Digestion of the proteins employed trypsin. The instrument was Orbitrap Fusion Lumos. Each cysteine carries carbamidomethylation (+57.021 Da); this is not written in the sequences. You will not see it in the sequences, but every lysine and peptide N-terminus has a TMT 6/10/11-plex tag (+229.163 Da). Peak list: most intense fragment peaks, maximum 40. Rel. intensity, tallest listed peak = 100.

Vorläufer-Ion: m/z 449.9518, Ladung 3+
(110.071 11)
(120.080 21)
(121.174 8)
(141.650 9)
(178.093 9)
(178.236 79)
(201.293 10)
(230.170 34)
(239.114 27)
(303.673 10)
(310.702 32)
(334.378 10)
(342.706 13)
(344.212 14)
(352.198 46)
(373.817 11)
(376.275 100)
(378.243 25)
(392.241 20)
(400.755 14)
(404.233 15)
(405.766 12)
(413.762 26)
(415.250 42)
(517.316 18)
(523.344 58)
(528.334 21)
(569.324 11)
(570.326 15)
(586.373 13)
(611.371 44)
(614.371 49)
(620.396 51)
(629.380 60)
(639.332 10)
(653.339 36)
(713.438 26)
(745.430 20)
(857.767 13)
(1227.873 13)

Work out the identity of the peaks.
376.275 (y1 +K), 523.344 (y2 +F), 620.396 (y3 +P), 310.702 (y3++), 344.212 (b1 +N), 415.250 (b2 +A), 528.334 (b3 +I), 629.380 (b4 +T), 611.371 (b4-H2O), 120.080 (imm(F)), 230.170 (intact tag)

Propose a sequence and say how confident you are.
NAITVPFK [99%]

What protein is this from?
Purine rich element binding protein B (PURB, A0ABI7XAG7), residues 252 to 259.